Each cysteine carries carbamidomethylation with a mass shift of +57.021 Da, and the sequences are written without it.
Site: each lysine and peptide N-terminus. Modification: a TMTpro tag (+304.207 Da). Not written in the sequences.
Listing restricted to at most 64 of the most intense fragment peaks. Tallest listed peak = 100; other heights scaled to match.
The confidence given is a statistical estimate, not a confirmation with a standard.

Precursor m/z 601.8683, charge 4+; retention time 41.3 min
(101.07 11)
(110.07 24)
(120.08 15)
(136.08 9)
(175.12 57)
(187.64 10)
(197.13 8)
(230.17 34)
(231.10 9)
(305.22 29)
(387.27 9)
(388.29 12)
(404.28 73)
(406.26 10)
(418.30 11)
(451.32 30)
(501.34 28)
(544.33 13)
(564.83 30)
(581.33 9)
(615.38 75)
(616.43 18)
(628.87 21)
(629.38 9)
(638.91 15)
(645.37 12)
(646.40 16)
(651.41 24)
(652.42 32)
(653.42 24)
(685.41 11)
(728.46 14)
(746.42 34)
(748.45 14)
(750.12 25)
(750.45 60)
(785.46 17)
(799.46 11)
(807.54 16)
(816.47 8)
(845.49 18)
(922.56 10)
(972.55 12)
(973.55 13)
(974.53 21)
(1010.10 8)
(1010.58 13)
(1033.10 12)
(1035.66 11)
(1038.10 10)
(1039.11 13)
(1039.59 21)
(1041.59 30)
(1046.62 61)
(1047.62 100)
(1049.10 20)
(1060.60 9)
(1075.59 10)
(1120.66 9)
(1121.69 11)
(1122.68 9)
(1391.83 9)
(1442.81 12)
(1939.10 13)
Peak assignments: y1 (175.12), y4 (807.54), y4++ (404.28), y5 (922.56), y6 (1035.66), y8++ (638.91), y9 (1391.83), b2 (581.33), b4++ (564.83), b5++ (628.87), b6++ (685.41), b8++ (799.46), imm. Q (101.07), imm. F (120.08), intact tag (305.22)
ID: FEKDQIIDSLKR [very high]
Explained intensity: 24%; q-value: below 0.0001; Protein match: SCY1-like protein 2 (Scyl2, Q8CFE4); Protein's organism: Mus musculus

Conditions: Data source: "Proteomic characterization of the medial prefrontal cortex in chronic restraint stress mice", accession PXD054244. The sample was obtained from Mus musculus. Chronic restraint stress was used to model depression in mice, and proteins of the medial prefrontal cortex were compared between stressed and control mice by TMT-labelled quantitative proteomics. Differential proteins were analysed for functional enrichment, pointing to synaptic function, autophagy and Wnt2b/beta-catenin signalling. The sample: material: medial prefrontal cortex. Proteolysis was carried out with trypsin. Data were collected on Orbitrap Fusion Lumos.